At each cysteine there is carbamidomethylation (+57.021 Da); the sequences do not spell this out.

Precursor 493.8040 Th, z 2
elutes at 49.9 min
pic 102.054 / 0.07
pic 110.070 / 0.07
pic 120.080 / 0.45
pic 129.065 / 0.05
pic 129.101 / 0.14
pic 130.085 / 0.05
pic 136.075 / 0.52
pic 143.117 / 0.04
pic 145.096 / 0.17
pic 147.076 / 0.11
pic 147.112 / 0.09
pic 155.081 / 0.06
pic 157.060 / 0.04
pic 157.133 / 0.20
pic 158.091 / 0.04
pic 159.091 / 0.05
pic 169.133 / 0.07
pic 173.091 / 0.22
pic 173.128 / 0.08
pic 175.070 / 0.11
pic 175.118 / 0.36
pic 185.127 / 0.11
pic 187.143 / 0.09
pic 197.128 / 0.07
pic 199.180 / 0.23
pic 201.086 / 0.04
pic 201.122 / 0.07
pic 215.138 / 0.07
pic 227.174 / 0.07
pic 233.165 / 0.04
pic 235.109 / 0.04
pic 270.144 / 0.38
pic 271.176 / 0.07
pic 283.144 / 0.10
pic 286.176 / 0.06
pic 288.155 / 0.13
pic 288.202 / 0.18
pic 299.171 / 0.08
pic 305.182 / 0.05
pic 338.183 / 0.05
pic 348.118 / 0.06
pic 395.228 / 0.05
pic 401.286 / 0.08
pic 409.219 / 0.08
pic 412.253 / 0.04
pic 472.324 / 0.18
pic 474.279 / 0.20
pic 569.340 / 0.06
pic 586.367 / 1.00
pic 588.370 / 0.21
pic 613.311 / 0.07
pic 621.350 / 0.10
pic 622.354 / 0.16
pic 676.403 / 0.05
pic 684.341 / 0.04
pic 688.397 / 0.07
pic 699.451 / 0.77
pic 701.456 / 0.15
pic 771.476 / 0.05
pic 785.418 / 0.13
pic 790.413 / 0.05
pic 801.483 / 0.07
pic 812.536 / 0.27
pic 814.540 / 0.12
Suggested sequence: SSLINALIR
Confidence in the match: 0.50
Close rivals: SSLINALLR (prob. 0.50)
Observed mass: 985.593 Da
Peak labels for the leading candidate:
175.118 y(1) +R
288.202 y(2) +I
401.286 y(3) +L
472.324 y(4) +A
586.367 y(5) +N
699.451 y(6) +I
812.536 y(7) +L
175.070 b(2) +SS
288.155 b(3) +L
158.091 y(1)-NH3
271.176 y(2)-NH3
569.340 y(5)-NH3
157.060 b(2)-H2O
270.144 b(3)-H2O
147.076 a(2)
157.133 internal AL-CO
173.128 internal SL-CO
185.127 internal AL
199.180 internal LI-CO
201.122 internal SL
227.174 internal LI
299.171 internal INA
412.253 internal LINA
Further peaks fit a co-eluting peptide: TALLGLLGTK (2+, m/z 493.82): y(1) 147.112, b(2) 173.091, b(3) 286.176, y(3) 305.182, y(6) 588.370, y(7) 701.456, y(8) 814.540

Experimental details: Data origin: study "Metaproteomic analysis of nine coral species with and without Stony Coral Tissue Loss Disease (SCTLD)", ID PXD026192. Sample conditions: organism: Meandrina meandrites; material: coral nubbin (tissue with skeleton). Cleaved with trypsin. Mass spectrometer used: Orbitrap Fusion Lumos.